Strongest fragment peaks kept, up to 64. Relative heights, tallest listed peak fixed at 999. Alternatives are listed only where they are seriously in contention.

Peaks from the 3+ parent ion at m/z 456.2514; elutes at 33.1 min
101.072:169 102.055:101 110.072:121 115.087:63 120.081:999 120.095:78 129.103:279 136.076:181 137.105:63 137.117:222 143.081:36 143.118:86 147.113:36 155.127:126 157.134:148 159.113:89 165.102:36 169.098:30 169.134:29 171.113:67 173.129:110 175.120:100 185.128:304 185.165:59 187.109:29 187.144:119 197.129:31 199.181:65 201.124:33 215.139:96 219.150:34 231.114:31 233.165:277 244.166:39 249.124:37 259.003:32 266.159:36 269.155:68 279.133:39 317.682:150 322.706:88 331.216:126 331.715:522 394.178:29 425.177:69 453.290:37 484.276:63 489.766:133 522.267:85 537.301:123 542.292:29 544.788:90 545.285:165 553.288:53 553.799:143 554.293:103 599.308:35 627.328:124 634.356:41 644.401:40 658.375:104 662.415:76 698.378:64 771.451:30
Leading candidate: LFQSNDPTLR[Label:13C(6)15N(4)]R[Label:13C(6)15N(4)] (prob. 98%)
Formula: C46[13C]12H95N11[15N]8O18
Monoisotopic mass: 1365.7268 Da
Error: +4.1 ppm
Explained intensity: 47%
Backbone bonds with an ion: 5 of 10
Interpreted peaks: 101.072 -> immonium Q, 120.081 -> immonium F, 185.128 -> y(1), 187.144 -> int. TL-CO, 197.129 -> int. TL-H2O, 215.139 -> int. TL, 233.165 -> a(2), 322.706 -> y(5)-H2O²⁺, 331.715 -> y(5)²⁺, 489.766 -> y(8)²⁺, 544.788 -> y(9)-H2O²⁺, 545.285 -> y(9)-NH3²⁺, 553.799 -> y(9)²⁺, 627.328 -> y(10)²⁺, 662.415 -> y(5)

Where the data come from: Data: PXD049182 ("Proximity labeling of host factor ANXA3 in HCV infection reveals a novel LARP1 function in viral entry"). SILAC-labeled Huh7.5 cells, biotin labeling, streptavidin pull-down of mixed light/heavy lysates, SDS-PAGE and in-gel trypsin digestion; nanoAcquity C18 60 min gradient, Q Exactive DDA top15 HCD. Experimental condition: organism: Homo sapiens; hepatitis C virus; strain: Huh7.5; material: cell lysate streptavidin pull-down; extract: biotinylated proteins, streptavidin enrichment, in-gel trypsin digest. Protease used: trypsin. Instrument: Q Exactive; fragmentation: HCD.